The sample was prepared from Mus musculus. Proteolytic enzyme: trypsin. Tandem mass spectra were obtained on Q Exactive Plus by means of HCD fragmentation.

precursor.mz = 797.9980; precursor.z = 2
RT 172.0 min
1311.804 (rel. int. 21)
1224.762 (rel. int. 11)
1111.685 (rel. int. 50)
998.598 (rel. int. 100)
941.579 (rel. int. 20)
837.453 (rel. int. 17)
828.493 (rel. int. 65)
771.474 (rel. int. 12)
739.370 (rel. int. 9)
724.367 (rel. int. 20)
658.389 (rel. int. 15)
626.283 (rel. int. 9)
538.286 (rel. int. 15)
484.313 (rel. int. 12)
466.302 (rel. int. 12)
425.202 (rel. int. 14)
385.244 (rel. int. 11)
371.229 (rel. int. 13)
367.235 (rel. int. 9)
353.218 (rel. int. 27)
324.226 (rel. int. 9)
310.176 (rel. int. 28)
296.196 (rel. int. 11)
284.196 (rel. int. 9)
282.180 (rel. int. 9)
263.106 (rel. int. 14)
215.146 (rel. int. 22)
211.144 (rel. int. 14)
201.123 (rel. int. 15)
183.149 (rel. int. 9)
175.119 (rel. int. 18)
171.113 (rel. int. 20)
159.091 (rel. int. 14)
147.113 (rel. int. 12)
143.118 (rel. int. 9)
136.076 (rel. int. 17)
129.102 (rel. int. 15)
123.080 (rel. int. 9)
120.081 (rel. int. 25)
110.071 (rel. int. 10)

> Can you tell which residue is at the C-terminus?
Arginine (R)

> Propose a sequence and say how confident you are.
VALSLLGIGLALLGER (confidence 99%)

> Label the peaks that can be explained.
* 175.119 = y1
* 658.389 = y6
* 771.474 = y7
* 828.493 = y8
* 941.579 = y9
* 998.598 = y10
* 1111.685 = y11
* 1224.762 = y12
* 1311.804 = y13
* 171.113 = b2
* 284.196 = b3
* 371.229 = b4
* 484.313 = b5
* 353.218 = b4-H2O
* 466.302 = b5-H2O
* 143.118 = a2
* 201.123 = internal LS
* 385.244 = internal ALSL

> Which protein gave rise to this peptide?
Serum paraoxonase/arylesterase 2 (Pon2, Q62086), residues 5 to 20.

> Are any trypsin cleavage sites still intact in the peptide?
No.